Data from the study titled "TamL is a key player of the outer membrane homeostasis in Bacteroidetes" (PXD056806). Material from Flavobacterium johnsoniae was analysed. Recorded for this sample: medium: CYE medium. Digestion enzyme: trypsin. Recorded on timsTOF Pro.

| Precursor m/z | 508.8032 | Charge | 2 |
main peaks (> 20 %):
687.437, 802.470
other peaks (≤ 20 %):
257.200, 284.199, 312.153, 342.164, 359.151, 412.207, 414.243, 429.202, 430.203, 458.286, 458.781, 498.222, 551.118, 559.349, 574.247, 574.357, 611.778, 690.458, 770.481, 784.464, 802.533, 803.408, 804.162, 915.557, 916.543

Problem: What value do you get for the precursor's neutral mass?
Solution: 1015.592 Da, obtained as 2 × (m/z − 1.00728).

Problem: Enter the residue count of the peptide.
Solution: The peptide is 9 residues long.

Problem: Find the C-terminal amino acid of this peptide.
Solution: Lysine (K).

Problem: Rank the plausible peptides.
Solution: TLDLEAVKK (confident)

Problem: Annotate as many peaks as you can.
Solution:
257.200 y2-H2O
312.153 b3-H2O
429.202 internal-DLEA
458.286 y8^2+
574.357 y5
687.437 y6
784.464 y7-H2O
802.470 y7
915.557 y8

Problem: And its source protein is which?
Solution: Catalase-peroxidase (katG, A5FD11), residues 63 to 71.

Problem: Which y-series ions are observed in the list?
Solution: y5, y6, y7 and y8.

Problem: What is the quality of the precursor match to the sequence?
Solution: The calculated value is m/z 508.8030, and the resulting error is +0.5 ppm.